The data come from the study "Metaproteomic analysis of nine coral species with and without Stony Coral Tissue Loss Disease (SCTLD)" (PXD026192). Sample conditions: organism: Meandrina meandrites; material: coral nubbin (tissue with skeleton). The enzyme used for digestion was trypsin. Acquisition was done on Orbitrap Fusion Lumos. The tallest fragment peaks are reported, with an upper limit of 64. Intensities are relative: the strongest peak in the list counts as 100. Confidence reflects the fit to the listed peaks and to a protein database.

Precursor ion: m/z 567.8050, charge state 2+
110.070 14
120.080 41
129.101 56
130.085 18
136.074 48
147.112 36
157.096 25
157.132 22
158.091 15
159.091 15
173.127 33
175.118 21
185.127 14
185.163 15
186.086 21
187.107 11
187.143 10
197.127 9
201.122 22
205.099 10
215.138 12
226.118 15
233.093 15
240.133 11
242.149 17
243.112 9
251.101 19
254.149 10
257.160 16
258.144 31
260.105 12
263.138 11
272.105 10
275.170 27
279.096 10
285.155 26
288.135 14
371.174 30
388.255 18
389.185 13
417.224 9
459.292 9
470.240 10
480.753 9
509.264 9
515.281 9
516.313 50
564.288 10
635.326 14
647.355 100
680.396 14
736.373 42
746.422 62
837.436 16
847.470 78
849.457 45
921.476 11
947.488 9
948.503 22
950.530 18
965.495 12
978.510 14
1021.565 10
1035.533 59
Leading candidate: VGMTVMGAIQK (99%)
PTMs: none
Share of listed intensity explained: 58%
Bonds covered: 10 of 10
Neutral mass: 1133.595 Da
Order not fixed by the main ion series: none
Labelled peaks: 647.355: y6, 847.470: y8, 746.422: y7, 1035.533: y10, 129.101: a2, 516.313: y5, 147.112: y1, 173.127: internal-TV-CO, 258.144: y2-NH3, 371.174: b4-H2O, 275.170: y2, 157.096: b2, 157.132: internal-AI-CO, 201.122: internal-TV, 388.255: y3, 130.085: y1-NH3, 242.149: internal-IQ, 257.160: y2-H2O, 233.093: internal-MT, 978.510: y9, 185.127: internal-AI, 288.135: b3, 389.185: b4, 260.105: internal-MGA, 205.099: internal-MT-CO, 470.240: b5-H2O, 459.292: y4, 509.264: y10-H2O 2+, 480.753: y9-H2O 2+